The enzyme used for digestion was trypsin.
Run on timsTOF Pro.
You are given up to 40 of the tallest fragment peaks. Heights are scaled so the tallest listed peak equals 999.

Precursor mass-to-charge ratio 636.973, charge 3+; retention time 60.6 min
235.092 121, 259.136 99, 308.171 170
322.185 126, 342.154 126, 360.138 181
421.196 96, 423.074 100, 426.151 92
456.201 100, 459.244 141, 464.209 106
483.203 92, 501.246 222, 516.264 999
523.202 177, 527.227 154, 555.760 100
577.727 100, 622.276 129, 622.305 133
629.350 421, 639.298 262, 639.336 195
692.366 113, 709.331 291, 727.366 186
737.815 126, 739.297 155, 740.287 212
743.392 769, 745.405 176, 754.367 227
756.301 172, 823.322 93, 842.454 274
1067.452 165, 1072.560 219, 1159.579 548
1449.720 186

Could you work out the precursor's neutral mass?
M = (m/z − 1.00728) × 3 = 1907.897 Da.

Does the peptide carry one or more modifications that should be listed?
No modifications to list.

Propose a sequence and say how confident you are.
VPMMYQSTEVNIGHFR, almost certain, 99%

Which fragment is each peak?
308.171 [int(IGH)], 322.185 [y2], 342.154 [int(GHF)], 360.138 [int(PMM)], 426.151 [int(MMY)], 459.244 [y3], 516.264 [y4], 523.202 [int(PMMY)], 622.276 [b5], 629.350 [y5], 743.392 [y6], 842.454 [y7], 1067.452 [b9], 1072.560 [y9], 1159.579 [y10]

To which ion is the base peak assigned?
The peak at m/z 516.264 is the ion y4, which here means the last 4 residues (GHFR), charge 1+.